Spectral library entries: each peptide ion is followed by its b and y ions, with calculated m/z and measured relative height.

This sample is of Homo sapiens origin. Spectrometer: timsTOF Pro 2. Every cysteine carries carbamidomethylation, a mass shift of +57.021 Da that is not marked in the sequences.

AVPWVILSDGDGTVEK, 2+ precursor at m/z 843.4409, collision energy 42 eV
454.245 47 b4
476.271 44 y4
533.293 38 y5
553.313 100 b5
648.320 23 y6
666.397 52 b6
705.341 53 y7
779.481 59 b7
820.368 46 y8
866.513 55 b8
907.400 46 y9
1020.484 88 y10
1133.568 71 y11
1232.637 47 y12
1418.716 25 y13
1515.769 14 y14

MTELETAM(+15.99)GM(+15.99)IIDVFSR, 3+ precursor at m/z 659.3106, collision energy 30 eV
409.219 100 y3
475.222 52 b4
498.763 80 y8^2
604.265 80 b5
623.315 72 y5
636.310 91 y11^2
686.834 44 y12^2
736.399 52 y6
807.897 72 y14^2
849.483 94 y7
1053.540 26 y9
1127.442 62 b10

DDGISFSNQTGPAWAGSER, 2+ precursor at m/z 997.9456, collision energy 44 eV
288.083 41 b3
304.162 59 y2
401.167 100 b4
448.215 72 y4
488.199 54 b5
519.252 49 y5
635.267 64 b6
705.331 32 y6
776.369 38 y7
836.342 45 b8
873.421 70 y8
930.443 60 y9
964.401 36 b9
1031.490 54 y10
1065.448 54 b10
1159.549 50 y11
1273.592 44 y12
1290.560 7 b13
1360.624 35 y13
1476.639 58 b14
1547.676 46 b15
1594.724 29 y15

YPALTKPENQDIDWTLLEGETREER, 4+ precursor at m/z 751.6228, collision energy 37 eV
261.123 48 b2
438.712 63 y7^2
445.245 30 b4
546.292 47 b5
559.775 47 y9^2
629.309 50 b11^2
666.841 42 y11^2
685.851 37 b12^2
759.881 62 y12^2
817.394 57 y13^2
873.936 49 y14^2
876.417 28 y7
900.483 26 b8
1064.533 53 b18^2
1118.544 42 y9
1142.584 21 b10
1165.548 100 y19^2

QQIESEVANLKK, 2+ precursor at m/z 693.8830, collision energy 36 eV
275.208 82 y2
573.372 54 y5
672.440 82 y6
801.483 23 y7
814.394 74 b7
888.515 90 y8
1017.557 71 y9
1130.642 79 y10
1240.653 74 b11
1258.700 100 y11

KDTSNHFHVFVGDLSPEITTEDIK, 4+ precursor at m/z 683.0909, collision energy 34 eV
244.129 39 b2
375.224 29 y3
484.223 39 b8^2
504.266 30 y4
523.274 58 y9^2
533.757 53 b9^2
546.252 9 b5
566.790 47 y10^2
605.314 50 y5
607.291 40 b10^2
623.332 32 y11^2
656.825 62 b11^2
683.311 35 b6
685.336 20 b12^2
706.362 100 y6
742.849 41 b13^2
799.392 39 b14^2
819.446 52 y7
830.379 17 b7
842.908 81 b15^2
948.488 26 y8
950.489 25 y17^2
955.955 18 b17^2
967.438 25 b8
1045.541 46 y9
1235.580 42 b22^2